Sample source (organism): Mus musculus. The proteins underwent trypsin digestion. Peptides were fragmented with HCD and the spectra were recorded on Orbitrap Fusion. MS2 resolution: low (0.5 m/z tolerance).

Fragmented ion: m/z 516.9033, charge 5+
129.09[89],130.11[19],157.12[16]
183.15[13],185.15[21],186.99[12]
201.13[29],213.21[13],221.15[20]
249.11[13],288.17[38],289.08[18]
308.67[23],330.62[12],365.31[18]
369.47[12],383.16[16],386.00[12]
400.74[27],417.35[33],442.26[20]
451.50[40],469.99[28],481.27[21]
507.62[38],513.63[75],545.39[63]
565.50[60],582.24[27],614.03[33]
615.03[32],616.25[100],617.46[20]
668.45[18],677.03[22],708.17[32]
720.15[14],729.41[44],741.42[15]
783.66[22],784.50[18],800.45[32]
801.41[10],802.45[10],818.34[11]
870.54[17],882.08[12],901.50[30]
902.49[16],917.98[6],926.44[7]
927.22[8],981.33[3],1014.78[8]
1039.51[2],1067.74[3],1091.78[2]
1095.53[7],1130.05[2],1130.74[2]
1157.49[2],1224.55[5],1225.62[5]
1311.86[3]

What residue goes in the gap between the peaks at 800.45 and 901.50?
The residue mass of threonine (T) is 101.05, which matches the gap of 101.05.

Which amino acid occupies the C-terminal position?
Arginine, written R.

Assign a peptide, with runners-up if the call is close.
KEVFRPLKPAGEVDLTALAKELR
Est. probability: 99%

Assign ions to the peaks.
y5	616.25
precursor-H2O^5	513.63
y4	545.39
y10++	565.50
y6	729.41
y8++ or b12+++	451.50
y2	288.17
y3	417.35
y7	800.45
y13++	708.17
y8	901.50
y7++	400.74
y5++	308.67
b12++	677.03
y6++	365.31
b7	870.54
y8 13C	902.49
y1-H2O	157.12
b5++	330.62
b16-H2O++	882.08
y22+++	818.34
y7 13C	801.41
y9	1014.78
b9	1095.53
b17++	926.44
y19++	1039.51

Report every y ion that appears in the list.
y2, y3, y4, y5, y6, y7, y8, y9, y10, y13, y19 and y22.

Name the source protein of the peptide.
non-specific serine/threonine protein kinase (mKIAA0687, Q6ZQ68), residues 680 to 702; the same sequence is also encoded elsewhere (other genes: 1).